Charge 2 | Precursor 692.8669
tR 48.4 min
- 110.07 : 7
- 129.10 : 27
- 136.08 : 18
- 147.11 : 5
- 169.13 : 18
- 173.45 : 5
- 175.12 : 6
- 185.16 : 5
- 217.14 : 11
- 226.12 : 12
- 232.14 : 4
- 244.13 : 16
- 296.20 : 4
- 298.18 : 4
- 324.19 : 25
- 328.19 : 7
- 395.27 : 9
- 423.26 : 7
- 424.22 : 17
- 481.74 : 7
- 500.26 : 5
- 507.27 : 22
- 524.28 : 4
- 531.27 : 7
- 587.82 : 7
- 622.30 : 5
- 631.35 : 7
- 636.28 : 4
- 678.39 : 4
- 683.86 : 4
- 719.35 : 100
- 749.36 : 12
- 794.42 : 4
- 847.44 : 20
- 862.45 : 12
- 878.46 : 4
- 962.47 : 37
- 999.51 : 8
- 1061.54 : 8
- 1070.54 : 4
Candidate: [Gln->pyro-Glu]-QVLVDKPDFQGR
Confidence in the match: very high, 99%
PTMs: cyclisation to pyroglutamate on the N-terminus; Formula: C62H97N17O19; Monoisotopic mass: 1383.7147 Da; Precursor mass error: +3.3 ppm; Matched intensity: 64%; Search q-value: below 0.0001
Labelled peaks: 175.12 y1, 232.14 y2, 244.13 internal-DK, 296.20 a3, 324.19 b3, 328.19 internal-LVD, 395.27 a4, 423.26 b4, 424.22 y7^2, 481.74 y8^2, 507.27 y4, 531.27 y9^2, 587.82 y10^2, 622.30 y5, 683.86 parent-H2O^2, 719.35 y6, 847.44 y7, 878.46 b8, 962.47 y8, 1061.54 y9

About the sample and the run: Species in the dataset: Sulfurospirillum multivorans and Sulfurospirillum cavolei NBRC 109482. Sample details: material: cells; extract: crude extract, short SDS gel cleanup. Proteolytic enzyme: trypsin. Instrument used: Orbitrap Fusion. Fragmentation used: HCD.